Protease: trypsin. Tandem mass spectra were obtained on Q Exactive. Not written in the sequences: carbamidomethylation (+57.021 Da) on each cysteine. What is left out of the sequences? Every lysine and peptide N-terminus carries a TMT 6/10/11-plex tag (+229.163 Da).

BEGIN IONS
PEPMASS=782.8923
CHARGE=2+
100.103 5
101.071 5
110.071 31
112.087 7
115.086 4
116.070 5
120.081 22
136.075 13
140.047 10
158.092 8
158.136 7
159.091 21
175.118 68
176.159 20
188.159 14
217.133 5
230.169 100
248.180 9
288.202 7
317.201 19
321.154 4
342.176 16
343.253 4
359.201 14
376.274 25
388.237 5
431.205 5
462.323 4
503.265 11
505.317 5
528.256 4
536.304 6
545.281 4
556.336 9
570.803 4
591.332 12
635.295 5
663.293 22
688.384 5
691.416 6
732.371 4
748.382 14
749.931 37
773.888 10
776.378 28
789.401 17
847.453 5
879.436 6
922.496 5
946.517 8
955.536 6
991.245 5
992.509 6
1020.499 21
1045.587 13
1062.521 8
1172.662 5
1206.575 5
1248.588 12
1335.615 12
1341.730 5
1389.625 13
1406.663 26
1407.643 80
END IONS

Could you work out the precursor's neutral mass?
(m/z − 1.00728) × 2 = 1563.770 Da.

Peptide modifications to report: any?
None.

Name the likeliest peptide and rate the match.
SGECIPFWPSR
Confidence: confident
Alternative assignments: none

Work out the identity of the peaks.
immonium R-NH3 = 112.087, immonium F = 120.081, y1-NH3 = 158.092, immonium W = 159.091, y1 = 175.118, tag ion = 230.169, b1 = 317.201, y3-NH3 = 342.176, y3 = 359.201, internal PFW = 431.205, b3 = 503.265, y4-NH3 = 528.256, y4 = 545.281, a4 = 635.295, b4 = 663.293, a5 = 748.382, precursor-H2O++ = 773.888, b5 = 776.378, y6 = 789.401, a7 = 992.509, b7 = 1020.499, y8 = 1062.521, b8 = 1206.575, y10 = 1248.588

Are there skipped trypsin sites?
Zero missed sites.

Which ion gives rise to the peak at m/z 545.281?
It is y4 at m/z 545.281: the last 4 residues (WPSR), charge 1+.